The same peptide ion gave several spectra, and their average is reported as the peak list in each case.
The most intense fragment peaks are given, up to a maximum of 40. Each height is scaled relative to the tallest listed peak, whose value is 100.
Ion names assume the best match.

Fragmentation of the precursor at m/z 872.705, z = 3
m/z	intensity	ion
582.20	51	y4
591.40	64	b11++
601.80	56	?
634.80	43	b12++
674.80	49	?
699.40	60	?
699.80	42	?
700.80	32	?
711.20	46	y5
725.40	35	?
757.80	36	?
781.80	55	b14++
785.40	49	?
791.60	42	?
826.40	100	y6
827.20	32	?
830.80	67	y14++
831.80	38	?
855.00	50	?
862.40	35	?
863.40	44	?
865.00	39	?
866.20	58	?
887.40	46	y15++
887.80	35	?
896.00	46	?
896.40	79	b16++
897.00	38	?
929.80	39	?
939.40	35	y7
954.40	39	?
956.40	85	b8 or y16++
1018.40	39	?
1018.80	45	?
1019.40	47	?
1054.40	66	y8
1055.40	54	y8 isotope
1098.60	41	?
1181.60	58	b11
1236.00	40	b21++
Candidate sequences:
  AEFEQTHIPGASFFDIDEC[Carbamidomethyl]C[Carbamidomethyl]DK | highly likely
Modifications: carbamidomethylation on C19 and carbamidomethylation on C20 | Elemental formula: C113H162N28O40S2 | Explained intensity: 45% | Bonds covered: 10 of 21

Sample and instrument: Sample: Danio rerio. Fragmentation | CID. Fragment masses are of low resolution, good to about 0.5 m/z.